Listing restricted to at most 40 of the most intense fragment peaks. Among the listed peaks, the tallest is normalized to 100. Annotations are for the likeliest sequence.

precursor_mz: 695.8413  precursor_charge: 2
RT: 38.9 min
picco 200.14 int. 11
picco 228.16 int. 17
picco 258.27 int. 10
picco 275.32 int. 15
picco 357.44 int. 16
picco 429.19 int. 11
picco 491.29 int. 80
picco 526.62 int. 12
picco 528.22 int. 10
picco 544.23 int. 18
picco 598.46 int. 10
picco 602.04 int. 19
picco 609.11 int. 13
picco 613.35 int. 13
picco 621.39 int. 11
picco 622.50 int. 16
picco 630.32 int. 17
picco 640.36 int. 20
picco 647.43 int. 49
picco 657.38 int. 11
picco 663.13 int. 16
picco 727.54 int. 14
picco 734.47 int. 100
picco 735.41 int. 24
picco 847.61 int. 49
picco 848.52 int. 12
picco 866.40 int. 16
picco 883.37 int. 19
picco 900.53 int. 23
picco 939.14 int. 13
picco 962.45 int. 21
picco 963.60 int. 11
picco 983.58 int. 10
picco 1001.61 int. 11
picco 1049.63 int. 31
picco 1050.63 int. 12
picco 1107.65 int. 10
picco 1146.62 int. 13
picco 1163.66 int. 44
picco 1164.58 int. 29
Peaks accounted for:
275.32,y2 +QK
491.29,y4 +TD
647.43,y6 +GV
734.47,y7 +S
847.61,y8 +I
962.45,y9 +D
1049.63,y10 +S
1163.66,y11 +N
228.16,b2 +NL
429.19,b4 +NS
544.23,b5 +D
657.38,b6 +I
900.53,b9 +SGV
1001.61,b10 +T
258.27,y2-NH3
1146.62,y11-NH3
640.36,b6-NH3
983.58,b10-H2O
200.14,a2
735.41,y7 isotope
848.52,y8 isotope
963.60,y9 isotope
1050.63,y10 isotope
1164.58,y11 isotope
ID: NLNSDISGVTDQK
Confidence: 99%
Formula: C56H95N17O24 | Error: -4.0 ppm | Matched intensity: 74% | Protein: Uncharacterized protein (A0A8D0IXJ1) | Location: 76-88 | Species: Sus scrofa | Precursor neutral mass: 1389.668 Da

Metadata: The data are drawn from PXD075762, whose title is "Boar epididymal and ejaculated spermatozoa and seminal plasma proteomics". Taxon: Sus scrofa domesticus. The study characterises the proteomes of boar epididymal spermatozoa, ejaculated spermatozoa and seminal plasma to identify seminal plasma proteins bound to ejaculated sperm. Pooled samples from several boars were separated by SDS-PAGE into 20 gel bands each, and each band was analysed by nanoLC-MS/MS, in technical triplicate for the sperm samples. Sample details: strain: Pietrain; material: epididymal spermatozoa; health: mature fertile; fraction: gel band 15; extract: SDS extraction, SDS-PAGE in-gel tryptic digest. Proteolysis: trypsin. Setup: LTQ Orbitrap Velos, CID. Fragment masses are of low resolution, good to about 0.5 m/z.